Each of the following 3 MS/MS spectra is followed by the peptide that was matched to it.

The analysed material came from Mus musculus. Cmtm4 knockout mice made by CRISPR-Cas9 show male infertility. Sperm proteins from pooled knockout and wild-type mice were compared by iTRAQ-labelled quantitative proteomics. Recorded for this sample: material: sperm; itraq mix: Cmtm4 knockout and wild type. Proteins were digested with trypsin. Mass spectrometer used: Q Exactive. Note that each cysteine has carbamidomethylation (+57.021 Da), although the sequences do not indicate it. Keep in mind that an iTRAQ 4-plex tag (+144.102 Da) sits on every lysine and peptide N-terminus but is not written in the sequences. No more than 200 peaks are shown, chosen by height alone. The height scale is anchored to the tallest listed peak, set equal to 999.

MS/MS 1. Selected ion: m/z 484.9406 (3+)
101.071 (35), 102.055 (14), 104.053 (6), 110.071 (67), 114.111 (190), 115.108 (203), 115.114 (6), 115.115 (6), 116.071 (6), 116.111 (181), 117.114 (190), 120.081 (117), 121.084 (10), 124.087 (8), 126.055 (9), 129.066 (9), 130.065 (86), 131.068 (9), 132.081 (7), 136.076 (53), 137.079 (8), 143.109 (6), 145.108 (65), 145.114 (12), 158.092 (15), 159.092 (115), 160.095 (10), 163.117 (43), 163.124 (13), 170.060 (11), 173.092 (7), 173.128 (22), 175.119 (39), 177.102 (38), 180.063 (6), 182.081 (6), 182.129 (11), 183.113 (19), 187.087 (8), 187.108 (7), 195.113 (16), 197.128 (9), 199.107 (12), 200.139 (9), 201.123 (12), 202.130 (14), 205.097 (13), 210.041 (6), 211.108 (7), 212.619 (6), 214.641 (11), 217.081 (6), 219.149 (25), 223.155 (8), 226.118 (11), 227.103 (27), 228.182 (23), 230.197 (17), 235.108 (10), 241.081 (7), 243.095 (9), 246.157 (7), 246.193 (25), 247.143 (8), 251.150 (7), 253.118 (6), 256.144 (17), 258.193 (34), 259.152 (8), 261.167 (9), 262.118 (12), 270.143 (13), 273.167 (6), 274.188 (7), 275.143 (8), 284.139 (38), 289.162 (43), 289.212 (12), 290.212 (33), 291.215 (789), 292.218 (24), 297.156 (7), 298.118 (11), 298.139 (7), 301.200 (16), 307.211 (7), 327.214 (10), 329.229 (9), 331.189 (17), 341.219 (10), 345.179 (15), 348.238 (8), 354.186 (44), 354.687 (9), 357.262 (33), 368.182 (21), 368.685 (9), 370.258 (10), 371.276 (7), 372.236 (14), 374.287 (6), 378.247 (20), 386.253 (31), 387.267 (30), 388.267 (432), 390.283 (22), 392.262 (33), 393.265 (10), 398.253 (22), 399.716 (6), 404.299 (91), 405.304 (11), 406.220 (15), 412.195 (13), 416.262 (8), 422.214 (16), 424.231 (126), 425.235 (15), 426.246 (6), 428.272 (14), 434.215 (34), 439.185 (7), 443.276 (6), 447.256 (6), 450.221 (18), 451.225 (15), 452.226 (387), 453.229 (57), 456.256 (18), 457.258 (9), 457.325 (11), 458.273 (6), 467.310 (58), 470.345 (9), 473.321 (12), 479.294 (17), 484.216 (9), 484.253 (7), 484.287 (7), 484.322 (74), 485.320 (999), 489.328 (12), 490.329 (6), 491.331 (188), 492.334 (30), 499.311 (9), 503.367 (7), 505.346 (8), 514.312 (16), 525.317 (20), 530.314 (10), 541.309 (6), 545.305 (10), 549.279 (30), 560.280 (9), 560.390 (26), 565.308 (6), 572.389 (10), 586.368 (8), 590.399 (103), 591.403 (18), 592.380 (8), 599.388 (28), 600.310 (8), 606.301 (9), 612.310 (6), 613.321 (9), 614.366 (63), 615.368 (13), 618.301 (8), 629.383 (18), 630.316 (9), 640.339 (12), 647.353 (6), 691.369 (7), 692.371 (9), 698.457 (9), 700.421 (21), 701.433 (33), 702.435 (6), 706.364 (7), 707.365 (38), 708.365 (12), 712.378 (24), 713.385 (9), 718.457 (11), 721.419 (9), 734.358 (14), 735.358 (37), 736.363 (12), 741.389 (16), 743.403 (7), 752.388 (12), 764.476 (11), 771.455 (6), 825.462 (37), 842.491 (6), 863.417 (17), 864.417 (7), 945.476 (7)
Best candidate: GSYPWQVSLK
ID confidence: confident, 99%
Competing matches: none found
PTMs: only the fixed ones | Calculated mass: 1451.8016 Da | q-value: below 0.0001 | Taxon: Mus musculus
Peak annotations:
101.071,Q immonium
114.111,reporter
115.108,reporter
115.114,reporter
115.115,reporter
116.111,reporter
117.114,reporter
136.076,Y immonium
137.079,Y immonium 13C
145.108,intact tag
159.092,W immonium
160.095,W immonium 13C
173.128,internal SL-CO
183.113,internal SL-H2O
187.108,internal VS
201.123,internal SL
202.130,b1
256.144,internal PW-CO
261.167,a2
274.188,y1-NH3
284.139,internal PW
289.162,b2
291.215,y1
292.218,y1 13C
404.299,y2
405.304,y2 13C
412.195,internal PWQ
424.231,a3
425.235,a3 13C
434.215,b3-H2O
452.226,b3
453.229,b3 13C
473.321,y3-H2O
491.331,y3
492.334,y3 13C
549.279,b4
572.389,y4-H2O
590.399,y4
591.403,y4 13C
701.433,y5-NH3
702.435,y5-NH3 13C
707.365,a5
708.365,a5 13C
718.457,y5
735.358,b5
736.363,b5 13C
863.417,b6
864.417,b6 13C

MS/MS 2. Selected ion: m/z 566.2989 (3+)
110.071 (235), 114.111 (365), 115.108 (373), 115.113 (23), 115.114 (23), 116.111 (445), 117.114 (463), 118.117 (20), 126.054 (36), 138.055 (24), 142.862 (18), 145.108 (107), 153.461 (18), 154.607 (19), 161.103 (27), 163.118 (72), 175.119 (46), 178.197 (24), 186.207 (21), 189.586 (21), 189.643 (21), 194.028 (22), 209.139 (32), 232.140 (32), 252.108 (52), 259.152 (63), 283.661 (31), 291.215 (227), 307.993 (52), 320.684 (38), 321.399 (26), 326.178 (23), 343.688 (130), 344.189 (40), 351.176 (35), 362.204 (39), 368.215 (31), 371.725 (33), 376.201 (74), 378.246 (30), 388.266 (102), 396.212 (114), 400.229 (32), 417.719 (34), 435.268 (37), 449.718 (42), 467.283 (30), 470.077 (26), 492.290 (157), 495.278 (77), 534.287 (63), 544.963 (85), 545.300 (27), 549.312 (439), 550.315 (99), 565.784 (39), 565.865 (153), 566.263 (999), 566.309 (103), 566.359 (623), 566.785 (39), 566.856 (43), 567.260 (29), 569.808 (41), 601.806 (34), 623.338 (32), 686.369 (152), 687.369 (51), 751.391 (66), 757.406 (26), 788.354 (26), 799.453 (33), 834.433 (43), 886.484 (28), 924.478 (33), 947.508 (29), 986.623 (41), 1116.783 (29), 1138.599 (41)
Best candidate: NHVAGQM[+15.9949]LHGGGSK
ID confidence: confident, 99%
Competing matches: none found
PTMs: oxidation on M7 | Calculated mass: 1695.8719 Da | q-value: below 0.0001 | Taxon: Mus musculus
Peak annotations:
110.071,H immonium
114.111,reporter
115.108,reporter
115.113,reporter
115.114,reporter
116.111,reporter
117.114,reporter
118.117,reporter 13C
145.108,intact tag
252.108,internal HGG
259.152,b1
283.661,b4++
291.215,y1
343.688,y6++
344.189,y6++ 13C
368.215,a2
376.201,b6++
378.246,y2
396.212,b2
400.229,y7++
435.268,y3
449.718,b7++
467.283,a3
492.290,y4
495.278,b3
544.963,parent-CH4SO+++
545.300,parent-CH4SO+++ 13C
549.312,y5
550.315,y5 13C
569.808,y11-CH4SO++
601.806,y11++
623.338,b5
686.369,y6
687.369,y6 13C
751.391,b6
799.453,y7
834.433,b7-CH4SO
1138.599,y11-CH4SO

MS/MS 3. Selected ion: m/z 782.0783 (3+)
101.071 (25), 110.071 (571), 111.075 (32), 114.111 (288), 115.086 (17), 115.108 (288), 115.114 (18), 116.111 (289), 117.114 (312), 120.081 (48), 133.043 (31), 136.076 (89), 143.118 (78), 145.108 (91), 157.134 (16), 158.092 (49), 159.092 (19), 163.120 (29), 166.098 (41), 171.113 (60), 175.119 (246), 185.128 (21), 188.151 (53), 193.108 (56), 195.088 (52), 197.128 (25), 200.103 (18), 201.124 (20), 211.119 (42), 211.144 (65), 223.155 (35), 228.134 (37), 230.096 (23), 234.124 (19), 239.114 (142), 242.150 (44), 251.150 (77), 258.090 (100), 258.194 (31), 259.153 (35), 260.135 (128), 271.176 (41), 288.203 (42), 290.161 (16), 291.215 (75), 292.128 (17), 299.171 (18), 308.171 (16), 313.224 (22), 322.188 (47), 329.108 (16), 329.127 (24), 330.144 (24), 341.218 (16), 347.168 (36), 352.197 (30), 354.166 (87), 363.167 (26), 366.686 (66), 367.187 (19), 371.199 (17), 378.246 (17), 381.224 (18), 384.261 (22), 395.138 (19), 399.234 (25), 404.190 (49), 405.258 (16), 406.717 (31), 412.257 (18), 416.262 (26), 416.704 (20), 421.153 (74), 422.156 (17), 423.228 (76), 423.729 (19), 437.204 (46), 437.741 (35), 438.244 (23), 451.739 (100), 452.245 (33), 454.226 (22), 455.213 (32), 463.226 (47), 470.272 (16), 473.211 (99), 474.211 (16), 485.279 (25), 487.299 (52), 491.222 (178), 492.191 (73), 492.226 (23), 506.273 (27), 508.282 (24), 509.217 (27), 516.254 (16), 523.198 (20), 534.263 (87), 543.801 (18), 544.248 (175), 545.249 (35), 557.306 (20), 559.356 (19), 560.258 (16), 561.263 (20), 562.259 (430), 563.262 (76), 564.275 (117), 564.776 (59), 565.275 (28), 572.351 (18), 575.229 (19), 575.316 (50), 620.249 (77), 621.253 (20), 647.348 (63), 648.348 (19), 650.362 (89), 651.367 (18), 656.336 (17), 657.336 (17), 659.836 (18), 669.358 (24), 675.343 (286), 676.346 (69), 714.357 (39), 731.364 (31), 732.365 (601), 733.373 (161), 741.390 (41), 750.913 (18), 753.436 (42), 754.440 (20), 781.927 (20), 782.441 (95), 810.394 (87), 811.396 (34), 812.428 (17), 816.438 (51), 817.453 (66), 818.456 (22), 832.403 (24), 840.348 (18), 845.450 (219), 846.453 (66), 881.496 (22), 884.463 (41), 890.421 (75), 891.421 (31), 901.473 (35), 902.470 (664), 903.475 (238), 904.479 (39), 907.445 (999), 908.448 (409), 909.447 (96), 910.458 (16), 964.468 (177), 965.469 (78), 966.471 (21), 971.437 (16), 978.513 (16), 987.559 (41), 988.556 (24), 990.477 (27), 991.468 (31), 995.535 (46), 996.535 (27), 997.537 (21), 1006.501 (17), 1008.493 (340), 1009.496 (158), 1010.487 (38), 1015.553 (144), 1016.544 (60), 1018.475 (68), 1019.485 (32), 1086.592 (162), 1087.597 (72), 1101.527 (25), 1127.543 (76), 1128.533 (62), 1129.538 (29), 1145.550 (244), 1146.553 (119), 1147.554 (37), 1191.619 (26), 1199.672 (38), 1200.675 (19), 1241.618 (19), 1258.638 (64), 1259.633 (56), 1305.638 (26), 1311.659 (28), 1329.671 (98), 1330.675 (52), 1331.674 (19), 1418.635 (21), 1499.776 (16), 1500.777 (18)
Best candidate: DSGSALGLGIALHTPCYAQIR
ID confidence: confident, 99%
Competing matches: none found
PTMs: only the fixed ones | Calculated mass: 2343.2127 Da | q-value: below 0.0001 | Taxon: Mus musculus
Peak annotations:
101.071,Q immonium
110.071,H immonium
111.075,H immonium 13C
114.111,reporter
115.108,reporter
115.114,reporter
116.111,reporter
117.114,reporter
133.043,C(cam) immonium
136.076,Y immonium
143.118,internal LG-CO
145.108,intact tag
157.134,internal AL-CO
158.092,y1-NH3
171.113,internal LG
175.119,y1
185.128,internal AL
200.103,internal AQ
211.119,internal HT-CO
223.155,internal LH-CO
228.134,internal GLG
230.096,internal PC-CO
239.114,internal HT
242.150,internal QI
251.150,internal LH
258.090,internal PC
260.135,b1
271.176,y2-NH3
288.203,y2
322.188,internal ALH
341.218,internal LGLG
347.168,b2
352.197,internal LHT
363.167,internal YAQ
395.138,internal CYA
399.234,y3-NH3
404.190,b3
416.262,y3
421.153,internal PCY
422.156,internal PCY 13C
454.226,y7++
463.226,a4
470.272,y4-NH3
473.211,b4-H2O
474.211,b4-H2O 13C
487.299,y4
491.222,b4
492.191,internal PCYA
492.226,b4 13C
523.198,internal CYAQ
534.263,a5
544.248,b5-H2O
545.249,b5-H2O 13C
562.259,b5
563.262,b5 13C
564.275,y9-H2O++
564.776,y9-H2O++ 13C
565.275,y9-H2O++ 13C2
620.249,internal PCYAQ
621.253,internal PCYAQ 13C
647.348,a6
648.348,a6 13C
650.362,y5
651.367,y5 13C
656.336,y11-H2O++
657.336,b6-H2O
675.343,b6
676.346,b6 13C
714.357,b7-H2O
732.365,b7
733.373,b7 13C
741.390,y13-H2O++
810.394,y6
811.396,y6 13C
817.453,a8
818.456,a8 13C
845.450,b8
846.453,b8 13C
884.463,b9-H2O
890.421,y7-NH3
891.421,y7-NH3 13C
902.470,b9
903.475,b9 13C
904.479,b9 13C2
907.445,y7
908.448,y7 13C
909.447,y7 13C2
910.458,y7 13C3
987.559,a10
988.556,a10 13C
990.477,y8-H2O
991.468,y8-NH3
1008.493,y8
1009.496,y8 13C
1015.553,b10
1086.592,b11
1087.597,b11 13C
1127.543,y9-H2O
1145.550,y9
1146.553,y9 13C
1147.554,y9 13C2
1199.672,b12
1200.675,b12 13C
1241.618,y10-NH3
1258.638,y10
1259.633,y10 13C
1311.659,y11-H2O
1329.671,y11
1330.675,y11 13C
1331.674,y11 13C2
1499.776,y13
1500.777,y13 13C